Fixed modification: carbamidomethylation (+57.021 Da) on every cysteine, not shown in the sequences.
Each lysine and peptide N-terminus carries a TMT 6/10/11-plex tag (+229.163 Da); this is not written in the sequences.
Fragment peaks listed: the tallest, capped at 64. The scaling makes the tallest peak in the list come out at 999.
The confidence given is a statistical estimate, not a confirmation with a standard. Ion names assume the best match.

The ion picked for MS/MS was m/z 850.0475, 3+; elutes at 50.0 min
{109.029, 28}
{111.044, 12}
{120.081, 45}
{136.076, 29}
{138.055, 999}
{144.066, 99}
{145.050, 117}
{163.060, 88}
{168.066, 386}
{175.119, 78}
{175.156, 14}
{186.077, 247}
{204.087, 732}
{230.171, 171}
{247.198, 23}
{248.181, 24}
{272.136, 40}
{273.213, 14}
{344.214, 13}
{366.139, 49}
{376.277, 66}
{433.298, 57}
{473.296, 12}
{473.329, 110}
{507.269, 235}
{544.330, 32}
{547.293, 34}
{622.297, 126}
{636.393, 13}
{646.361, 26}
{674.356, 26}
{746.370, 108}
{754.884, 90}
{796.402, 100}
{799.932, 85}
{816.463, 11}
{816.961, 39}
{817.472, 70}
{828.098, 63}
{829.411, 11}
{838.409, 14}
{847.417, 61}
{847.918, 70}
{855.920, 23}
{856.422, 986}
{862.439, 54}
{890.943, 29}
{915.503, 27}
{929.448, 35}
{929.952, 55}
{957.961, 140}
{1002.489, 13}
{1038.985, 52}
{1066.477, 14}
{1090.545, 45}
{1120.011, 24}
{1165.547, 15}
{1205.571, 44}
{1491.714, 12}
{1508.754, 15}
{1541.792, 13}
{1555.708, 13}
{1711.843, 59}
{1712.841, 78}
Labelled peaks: 175.119 [y1] | 507.269 [y4] | 622.297 [y5] | 1066.477 [y9] | 1165.547 [y10] | 344.214 [b1] | 544.330 [b3] | 1002.489 [b7] | 272.136 [y2-NH3] | 138.055 [HexNAc fragment oxonium] | 144.066 [HexNAc fragment oxonium] | 168.066 [HexNAc-2H2O oxonium] | 186.077 [HexNAc-H2O oxonium] | 204.087 [HexNAc oxonium] | 366.139 [HexHexNAc oxonium] | 754.884 [Y0^2] | 856.422 [Y1^2] | 929.448 [Y1+Fuc^2] | 957.961 [Y2^2] | 1038.985 [Y3^2] | 1120.011 [Y4^2] | 1508.754 [Y0] | 1711.843 [Y1] | 120.081 [imm F] | 230.171 [intact tag] | 929.952 [Y1+Fuc^2 iso1] | 1712.841 [Y1 iso1]
Best candidate: N[+1038.3751]VTDIDDAFNR via the M+1 peak
Chance of being right: 0.90
Mods: an N-glycan of composition HexNAc2Hex3Fuc1 on N1
Chemical formula: C101[13C]4H168N19[15N]O52
Matched intensity: 75%
Source protein: Beta-hexosaminidase (HEXB, A0A669ESP4)
Organism: Oreochromis niloticus

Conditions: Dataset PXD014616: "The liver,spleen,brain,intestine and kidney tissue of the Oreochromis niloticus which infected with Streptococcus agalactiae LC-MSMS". The material is from Oreochromis niloticus niloticus. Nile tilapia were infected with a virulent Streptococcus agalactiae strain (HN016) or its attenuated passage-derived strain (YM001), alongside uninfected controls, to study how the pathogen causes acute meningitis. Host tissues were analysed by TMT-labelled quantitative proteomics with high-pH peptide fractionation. Sample conditions: fraction: 5. Proteins were proteolysed with trypsin. The fragmentation method was HCD, and the measurements were made on Q Exactive.